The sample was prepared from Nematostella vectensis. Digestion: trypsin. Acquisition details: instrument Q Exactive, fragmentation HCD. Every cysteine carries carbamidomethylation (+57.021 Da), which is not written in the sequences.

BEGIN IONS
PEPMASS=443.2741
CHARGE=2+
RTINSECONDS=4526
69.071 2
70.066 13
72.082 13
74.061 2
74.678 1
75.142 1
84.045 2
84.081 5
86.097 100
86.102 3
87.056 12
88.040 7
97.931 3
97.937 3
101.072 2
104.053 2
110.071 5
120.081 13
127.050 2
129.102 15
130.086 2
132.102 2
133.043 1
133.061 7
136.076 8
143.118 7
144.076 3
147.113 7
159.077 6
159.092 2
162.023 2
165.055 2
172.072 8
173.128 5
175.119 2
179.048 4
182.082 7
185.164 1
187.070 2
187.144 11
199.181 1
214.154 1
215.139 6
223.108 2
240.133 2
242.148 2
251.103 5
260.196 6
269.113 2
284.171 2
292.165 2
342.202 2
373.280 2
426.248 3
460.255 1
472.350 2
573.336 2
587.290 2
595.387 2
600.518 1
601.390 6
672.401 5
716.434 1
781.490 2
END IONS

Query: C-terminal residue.
Lysine, K.

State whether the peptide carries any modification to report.
Negative.

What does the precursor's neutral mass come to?
884.534 Da, calculated as (m/z − 1.00728) × 2.

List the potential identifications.
NGLEVILK
Estimated probability: 0.99
Not ruled out: none in contention

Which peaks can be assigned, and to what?
imm(V) 72.082, imm(E-H2O) 84.045, imm(K-NH3) 84.081, imm(L/I) 86.097, a1 87.056, y1-H2O 129.102, y1-NH3 130.086, a2 144.076, y1 147.113, b2 172.072, y2 260.196, internal-LEV 342.202, y3 373.280, y4 472.350, y5 601.390

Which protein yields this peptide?
FAM124 domain-containing protein (NEMVEDRAFT_v1g244535, A7SDN5), residues 190 to 197.

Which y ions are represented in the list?
y1, y2, y3, y4 and y5.

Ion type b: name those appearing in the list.
b2.

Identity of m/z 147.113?
m/z 147.113 corresponds to y1, i.e. the last residue (K), charge 1+.